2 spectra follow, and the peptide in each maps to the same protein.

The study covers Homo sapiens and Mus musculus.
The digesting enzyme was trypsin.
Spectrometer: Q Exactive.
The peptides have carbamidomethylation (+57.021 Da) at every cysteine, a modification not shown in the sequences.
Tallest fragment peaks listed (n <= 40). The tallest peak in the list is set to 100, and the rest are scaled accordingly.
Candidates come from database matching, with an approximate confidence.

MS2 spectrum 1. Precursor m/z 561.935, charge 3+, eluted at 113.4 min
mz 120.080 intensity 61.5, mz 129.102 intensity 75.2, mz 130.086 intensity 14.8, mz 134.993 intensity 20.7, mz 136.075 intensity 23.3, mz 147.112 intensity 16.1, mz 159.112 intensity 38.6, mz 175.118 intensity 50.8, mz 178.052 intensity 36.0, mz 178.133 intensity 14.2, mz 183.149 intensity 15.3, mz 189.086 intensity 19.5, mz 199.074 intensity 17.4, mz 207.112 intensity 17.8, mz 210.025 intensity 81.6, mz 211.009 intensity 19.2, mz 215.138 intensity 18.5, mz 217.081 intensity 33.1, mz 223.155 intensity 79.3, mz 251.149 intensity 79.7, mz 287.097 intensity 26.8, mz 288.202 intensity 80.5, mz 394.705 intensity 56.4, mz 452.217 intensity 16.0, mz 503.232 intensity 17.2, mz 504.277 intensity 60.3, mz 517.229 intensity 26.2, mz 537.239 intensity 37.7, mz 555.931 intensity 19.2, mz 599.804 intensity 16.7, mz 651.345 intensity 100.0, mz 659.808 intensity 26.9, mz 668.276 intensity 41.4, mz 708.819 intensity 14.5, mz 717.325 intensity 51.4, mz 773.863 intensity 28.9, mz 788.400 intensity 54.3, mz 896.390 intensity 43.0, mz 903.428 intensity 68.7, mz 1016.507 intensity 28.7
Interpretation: HLDGNMLDHFSELR
Chance of being right: 0.99
Peaks accounted for: 175.118 -> y1 | 288.202 -> y2 | 504.277 -> y4 | 651.345 -> y5 | 788.400 -> y6 | 394.705 -> y6++ | 903.428 -> y7 | 452.217 -> y7++ | 1016.507 -> y8 | 659.808 -> y11++ | 717.325 -> y12++ | 773.863 -> y13++ | 251.149 -> b2 | 537.239 -> b5 | 668.276 -> b6 | 896.390 -> b8 | 517.229 -> b9++ | 708.819 -> y12-NH3++ | 223.155 -> a2 | 555.931 -> parent-H2O+++ | 189.086 -> internal SE-CO | 217.081 -> internal SE | 287.097 -> internal DGN | 120.080 -> imm F

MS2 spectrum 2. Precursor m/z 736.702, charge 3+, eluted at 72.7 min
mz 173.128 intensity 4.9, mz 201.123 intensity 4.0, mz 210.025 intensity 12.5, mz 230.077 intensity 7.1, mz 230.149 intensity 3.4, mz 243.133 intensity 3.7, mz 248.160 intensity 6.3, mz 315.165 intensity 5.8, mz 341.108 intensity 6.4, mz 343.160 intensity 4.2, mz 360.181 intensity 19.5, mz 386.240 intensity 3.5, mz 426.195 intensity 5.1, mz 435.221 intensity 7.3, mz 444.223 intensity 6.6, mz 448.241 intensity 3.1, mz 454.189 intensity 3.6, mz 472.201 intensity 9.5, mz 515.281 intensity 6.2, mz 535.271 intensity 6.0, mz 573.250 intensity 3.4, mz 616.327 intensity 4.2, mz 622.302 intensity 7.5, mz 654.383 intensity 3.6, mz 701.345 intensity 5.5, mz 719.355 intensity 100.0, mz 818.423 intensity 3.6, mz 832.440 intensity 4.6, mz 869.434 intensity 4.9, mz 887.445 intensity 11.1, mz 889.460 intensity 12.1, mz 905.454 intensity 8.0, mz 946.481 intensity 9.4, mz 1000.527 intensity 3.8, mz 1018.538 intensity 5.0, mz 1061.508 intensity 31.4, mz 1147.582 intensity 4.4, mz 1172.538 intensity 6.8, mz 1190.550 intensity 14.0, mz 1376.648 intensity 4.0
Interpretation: ASKVETTTSLEN[Deamidated]GGLPSSAETK
Chance of being right: 0.99
Peaks accounted for: 248.160 -> y2 | 448.241 -> y4 | 535.271 -> y5 | 622.302 -> y6 | 719.355 -> y7 | 360.181 -> y7++ | 832.440 -> y8 | 889.460 -> y9 | 946.481 -> y10 | 1061.508 -> y11 | 1190.550 -> y12 | 386.240 -> b4 | 515.281 -> b5 | 616.327 -> b6 | 818.423 -> b8 | 905.454 -> b9 | 1018.538 -> b10 | 1147.582 -> b11 | 1376.648 -> b14 | 230.149 -> y2-H2O | 701.345 -> y7-H2O | 1172.538 -> y12-H2O | 887.445 -> b9-H2O | 444.223 -> b9-H2O++ | 1000.527 -> b10-H2O | 173.128 -> internal SL-CO | 201.123 -> internal SL | 230.077 -> internal N[Deamidated]GG | 243.133 -> internal LE | 343.160 -> internal N[Deamidated]GGL | 472.201 -> internal PSSAE | 573.250 -> internal PSSAET

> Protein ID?
Clustered mitochondria protein homolog (Cluh, Q5SW19, Mus musculus).

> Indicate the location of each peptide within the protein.
HLDGNMLDHFSELR (92-105), ASKVETTTSLENGGLPSSAETK (633-654).

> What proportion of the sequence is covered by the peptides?
3% (36 of 1315 residues).